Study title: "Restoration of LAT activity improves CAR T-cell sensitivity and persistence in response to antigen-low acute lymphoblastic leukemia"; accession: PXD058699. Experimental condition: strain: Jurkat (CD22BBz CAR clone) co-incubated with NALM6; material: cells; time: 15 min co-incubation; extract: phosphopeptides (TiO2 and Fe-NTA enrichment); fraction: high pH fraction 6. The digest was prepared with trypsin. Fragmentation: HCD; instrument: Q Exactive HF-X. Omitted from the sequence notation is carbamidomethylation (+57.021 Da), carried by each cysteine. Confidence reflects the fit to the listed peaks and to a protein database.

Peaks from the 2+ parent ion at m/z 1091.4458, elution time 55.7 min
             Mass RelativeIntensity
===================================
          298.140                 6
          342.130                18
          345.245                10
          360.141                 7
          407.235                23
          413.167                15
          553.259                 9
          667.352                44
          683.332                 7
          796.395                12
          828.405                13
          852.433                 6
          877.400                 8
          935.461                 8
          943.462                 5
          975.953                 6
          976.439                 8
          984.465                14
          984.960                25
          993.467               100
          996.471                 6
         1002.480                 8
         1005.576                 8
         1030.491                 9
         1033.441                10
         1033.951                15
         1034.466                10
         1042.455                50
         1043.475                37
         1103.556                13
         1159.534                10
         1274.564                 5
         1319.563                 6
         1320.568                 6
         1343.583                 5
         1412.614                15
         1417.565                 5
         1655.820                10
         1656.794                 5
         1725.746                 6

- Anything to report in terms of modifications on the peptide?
  Yes, a SILAC label on K1, phosphorylation on S6, phosphorylation on S7 and a heavy SILAC label on R17.

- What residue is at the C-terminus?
  Arginine (R)

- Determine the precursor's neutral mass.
  With 1.00728 as the proton mass, (m/z − 1.00728) × 2 = 2180.877 Da.

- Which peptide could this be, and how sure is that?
  K[Label:2H(4)]QNAQS[Phospho]S[Phospho]DESFEPYPER[Label:13C(6)], probability 0.99

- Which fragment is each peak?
  407.235: y3 | 667.352: y5 | 796.395: y6 | 943.462: y7 | 1030.491: y8 | 1042.455: prec-H3PO4++ | 1159.534: y9 | 1274.564: y10 | 1343.583: y11-H3PO4 | 1417.565: b12-H3PO4

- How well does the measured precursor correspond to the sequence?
  The theoretical value, m/z 1091.4422, yields a relative error of +3.3 ppm.